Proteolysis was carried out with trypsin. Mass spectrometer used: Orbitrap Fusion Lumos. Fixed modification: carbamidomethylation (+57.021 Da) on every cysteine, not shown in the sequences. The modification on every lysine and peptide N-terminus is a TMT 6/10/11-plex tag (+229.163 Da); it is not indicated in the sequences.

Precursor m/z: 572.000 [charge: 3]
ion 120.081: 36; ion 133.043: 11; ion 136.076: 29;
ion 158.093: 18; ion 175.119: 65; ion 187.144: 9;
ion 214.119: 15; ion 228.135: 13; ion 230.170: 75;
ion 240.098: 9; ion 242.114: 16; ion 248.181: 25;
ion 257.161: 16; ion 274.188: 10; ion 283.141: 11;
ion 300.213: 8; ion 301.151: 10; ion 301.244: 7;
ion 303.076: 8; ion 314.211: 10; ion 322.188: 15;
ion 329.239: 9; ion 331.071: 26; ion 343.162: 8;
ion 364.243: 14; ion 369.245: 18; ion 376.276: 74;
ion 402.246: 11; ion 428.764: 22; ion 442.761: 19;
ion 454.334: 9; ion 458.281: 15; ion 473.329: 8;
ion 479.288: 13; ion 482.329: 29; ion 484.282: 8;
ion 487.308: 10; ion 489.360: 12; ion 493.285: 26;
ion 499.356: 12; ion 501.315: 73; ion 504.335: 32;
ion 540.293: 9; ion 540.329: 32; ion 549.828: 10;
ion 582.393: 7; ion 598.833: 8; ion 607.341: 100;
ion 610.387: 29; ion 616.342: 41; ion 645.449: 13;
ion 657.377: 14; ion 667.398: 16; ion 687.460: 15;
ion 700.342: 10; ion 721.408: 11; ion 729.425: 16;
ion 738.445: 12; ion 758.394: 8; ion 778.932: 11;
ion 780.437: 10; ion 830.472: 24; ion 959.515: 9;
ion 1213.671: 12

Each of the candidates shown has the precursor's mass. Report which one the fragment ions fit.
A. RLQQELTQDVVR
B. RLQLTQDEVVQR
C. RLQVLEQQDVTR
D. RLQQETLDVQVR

Option: D; peptide: RLQQETLDVQVR.

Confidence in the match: 0.99
Ions assigned: 158.093 (y1-NH3) | 175.119 (y1) | 228.135 (int VQ) | 230.170 (tag ion) | 257.161 (y2-NH3) | 274.188 (y2) | 314.211 (b3++) | 343.162 (int DVQ) | 402.246 (y3) | 442.761 (b5++) | 482.329 (b2-NH3) | 493.285 (b6++) | 499.356 (b2) | 501.315 (y4) | 549.828 (b7++) | 598.833 (b8-NH3++) | 607.341 (b8++) | 610.387 (b3-NH3) | 616.342 (y5) | 729.425 (y6) | 738.445 (b4-NH3) | 830.472 (y7) | 959.515 (y8) | 1213.671 (b8)